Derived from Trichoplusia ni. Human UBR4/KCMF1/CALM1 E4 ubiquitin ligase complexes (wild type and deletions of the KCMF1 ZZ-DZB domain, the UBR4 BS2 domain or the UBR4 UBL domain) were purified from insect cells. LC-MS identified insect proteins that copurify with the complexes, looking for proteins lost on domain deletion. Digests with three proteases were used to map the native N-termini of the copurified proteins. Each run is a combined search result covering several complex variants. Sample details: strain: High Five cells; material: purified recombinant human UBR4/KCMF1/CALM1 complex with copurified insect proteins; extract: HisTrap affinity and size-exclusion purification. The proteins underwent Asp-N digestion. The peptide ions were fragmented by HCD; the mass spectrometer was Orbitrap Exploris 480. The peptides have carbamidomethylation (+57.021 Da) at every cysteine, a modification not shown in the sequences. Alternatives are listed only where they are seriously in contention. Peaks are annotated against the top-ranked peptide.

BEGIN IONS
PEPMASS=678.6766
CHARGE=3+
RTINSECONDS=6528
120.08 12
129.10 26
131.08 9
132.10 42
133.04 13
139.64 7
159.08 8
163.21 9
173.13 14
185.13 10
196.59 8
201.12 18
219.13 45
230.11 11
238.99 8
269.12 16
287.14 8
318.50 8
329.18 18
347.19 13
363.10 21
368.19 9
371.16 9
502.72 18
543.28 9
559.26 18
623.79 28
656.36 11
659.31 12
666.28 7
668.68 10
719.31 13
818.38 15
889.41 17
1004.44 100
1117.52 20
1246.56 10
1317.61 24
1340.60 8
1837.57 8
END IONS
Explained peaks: {"internal-GT-CO": 131.08, "y1": 132.10, "immonium C(cam)": 133.04, "internal-GT": 159.08, "internal-AL": 185.13, "y2-H2O": 201.12, "y2": 219.13, "internal-TQ": 230.11, "internal-GTQ-H2O": 269.12, "internal-GTQ": 287.14, "y3-H2O": 329.18, "y3": 347.19, "b3": 363.10, "b9^2": 502.72, "b10^2": 559.26, "b11^2": 623.79, "b12^2": 659.31, "b6": 719.31, "b7": 818.38, "b8": 889.41, "b9": 1004.44, "b10": 1117.52, "b11": 1246.56, "b12": 1317.61}
Hits:
* DSCVKEVADIEALVGTQSL [very high, 99%]
Mods: only the fixed ones
Calculated monoisotopic mass: 2032.9987 Da
Mass error: +4.6 ppm
Matched intensity: 76%
Protein: Xaa-Pro aminopeptidase 3 (LOC113494580, A0A7E5VKQ5)
Organism: Trichoplusia ni
Observed mass: 2033.008 Da